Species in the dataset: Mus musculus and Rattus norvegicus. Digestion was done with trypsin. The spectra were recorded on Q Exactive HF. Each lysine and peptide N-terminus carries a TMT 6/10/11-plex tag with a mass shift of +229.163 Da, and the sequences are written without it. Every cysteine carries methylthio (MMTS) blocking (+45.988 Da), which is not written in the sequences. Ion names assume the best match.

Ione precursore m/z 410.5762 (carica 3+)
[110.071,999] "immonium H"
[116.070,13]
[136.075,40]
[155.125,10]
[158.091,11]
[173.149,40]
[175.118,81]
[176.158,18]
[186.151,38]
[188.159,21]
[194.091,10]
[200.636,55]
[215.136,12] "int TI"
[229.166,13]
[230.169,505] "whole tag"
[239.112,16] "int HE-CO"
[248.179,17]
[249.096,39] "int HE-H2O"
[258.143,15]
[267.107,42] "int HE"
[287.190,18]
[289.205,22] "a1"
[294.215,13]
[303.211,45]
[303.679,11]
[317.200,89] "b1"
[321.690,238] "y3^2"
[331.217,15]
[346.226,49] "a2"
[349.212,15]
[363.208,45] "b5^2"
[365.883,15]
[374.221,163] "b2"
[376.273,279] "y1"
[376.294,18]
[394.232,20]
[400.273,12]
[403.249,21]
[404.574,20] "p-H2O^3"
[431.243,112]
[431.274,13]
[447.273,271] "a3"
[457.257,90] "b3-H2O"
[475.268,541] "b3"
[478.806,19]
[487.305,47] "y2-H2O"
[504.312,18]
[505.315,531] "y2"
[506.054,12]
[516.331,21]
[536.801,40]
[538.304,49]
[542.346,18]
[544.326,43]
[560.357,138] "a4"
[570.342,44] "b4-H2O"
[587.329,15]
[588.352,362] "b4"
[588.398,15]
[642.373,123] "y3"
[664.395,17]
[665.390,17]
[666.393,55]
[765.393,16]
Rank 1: SGTIHEK
Confidence in the match: fairly high
Calculated monoisotopic mass: 1228.7181 Da
Precursor error: -9.2 ppm
Backbone bonds with an ion: 6 of 6
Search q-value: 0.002
Organism: Rattus norvegicus
Order not fixed by the main ion series: none